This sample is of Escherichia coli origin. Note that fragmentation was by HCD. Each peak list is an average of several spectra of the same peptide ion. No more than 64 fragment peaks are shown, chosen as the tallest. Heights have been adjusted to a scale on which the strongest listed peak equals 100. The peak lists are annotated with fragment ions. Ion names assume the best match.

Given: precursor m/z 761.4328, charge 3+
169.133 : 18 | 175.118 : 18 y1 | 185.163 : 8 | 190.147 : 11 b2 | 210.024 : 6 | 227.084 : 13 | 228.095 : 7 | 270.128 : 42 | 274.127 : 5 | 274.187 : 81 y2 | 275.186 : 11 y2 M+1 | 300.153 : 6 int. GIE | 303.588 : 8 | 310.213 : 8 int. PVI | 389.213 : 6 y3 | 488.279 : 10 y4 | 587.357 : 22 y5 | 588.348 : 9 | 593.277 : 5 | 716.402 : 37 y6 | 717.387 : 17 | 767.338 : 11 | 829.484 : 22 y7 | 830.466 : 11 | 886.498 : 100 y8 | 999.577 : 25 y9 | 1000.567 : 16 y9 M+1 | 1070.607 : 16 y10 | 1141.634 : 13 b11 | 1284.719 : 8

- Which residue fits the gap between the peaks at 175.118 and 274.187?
  The residue matching the gap of 99.069 is valine (V), residue mass 99.068.

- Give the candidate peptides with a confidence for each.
  GK(+4)VPVINPNSMAALGIEVVDVR - 0.99

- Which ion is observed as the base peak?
  The peak at m/z 886.498 is y8: the last 8 residues (GIEVVDVR), charge 1+.

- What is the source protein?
  Modulator of FtsH protease HflC (hflC, P0ABC3), residues 188 to 209.

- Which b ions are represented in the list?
  b2 and b11.